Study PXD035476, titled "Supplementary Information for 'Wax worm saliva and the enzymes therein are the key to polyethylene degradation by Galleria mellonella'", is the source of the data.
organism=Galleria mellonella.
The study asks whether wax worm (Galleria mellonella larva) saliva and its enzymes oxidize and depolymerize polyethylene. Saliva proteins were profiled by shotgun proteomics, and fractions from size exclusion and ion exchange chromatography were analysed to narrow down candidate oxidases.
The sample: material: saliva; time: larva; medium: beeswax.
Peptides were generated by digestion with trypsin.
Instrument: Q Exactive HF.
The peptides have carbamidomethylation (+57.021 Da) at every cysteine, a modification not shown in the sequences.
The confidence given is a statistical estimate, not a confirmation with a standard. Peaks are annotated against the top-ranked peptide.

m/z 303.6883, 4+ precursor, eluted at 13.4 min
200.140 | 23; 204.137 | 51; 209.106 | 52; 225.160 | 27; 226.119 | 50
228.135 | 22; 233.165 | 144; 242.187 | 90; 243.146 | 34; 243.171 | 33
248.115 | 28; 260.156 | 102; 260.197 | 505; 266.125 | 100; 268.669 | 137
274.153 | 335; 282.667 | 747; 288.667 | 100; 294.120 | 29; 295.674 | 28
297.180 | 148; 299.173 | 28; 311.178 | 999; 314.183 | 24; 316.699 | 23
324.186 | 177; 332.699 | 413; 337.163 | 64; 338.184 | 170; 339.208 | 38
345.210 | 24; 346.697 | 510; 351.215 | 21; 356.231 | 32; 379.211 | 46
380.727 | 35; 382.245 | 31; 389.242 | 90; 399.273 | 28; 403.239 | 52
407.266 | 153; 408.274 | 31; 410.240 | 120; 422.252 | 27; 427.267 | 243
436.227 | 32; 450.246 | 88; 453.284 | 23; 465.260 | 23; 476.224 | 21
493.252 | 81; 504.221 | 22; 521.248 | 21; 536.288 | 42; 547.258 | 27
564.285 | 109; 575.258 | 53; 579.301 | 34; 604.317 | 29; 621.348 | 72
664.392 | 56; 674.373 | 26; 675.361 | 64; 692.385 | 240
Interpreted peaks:
260.197  y2
407.266  y3
204.137  y3 2+
243.146  b2
356.231  b3
427.267  b4
282.667  b5 2+
621.348  b6
311.178  b6 2+
692.385  b7
346.697  b7 2+
403.239  b8 2+
242.187  y2-H2O
243.171  y2-NH3
226.119  b2-NH3
339.208  b3-NH3
410.240  b4-NH3
274.153  b5-NH3 2+
604.317  b6-NH3
674.373  b7-H2O
675.361  b7-NH3
338.184  b7-NH3 2+
399.273  a4
664.392  a7
200.140  int(NI-CO)
209.106  int(AH)
228.135  int(NI)
266.125  int(AHG)
299.173  int(NIA)
337.163  int(AHGA)
379.211  int(IAHG)
Matches:
1. KNIAHGALFLK: high
Mods: none; Elemental formula: C57H94N16O13; Intensity explained: 69%; Bond coverage: 8 of 10; Observed mass: 1210.724 Da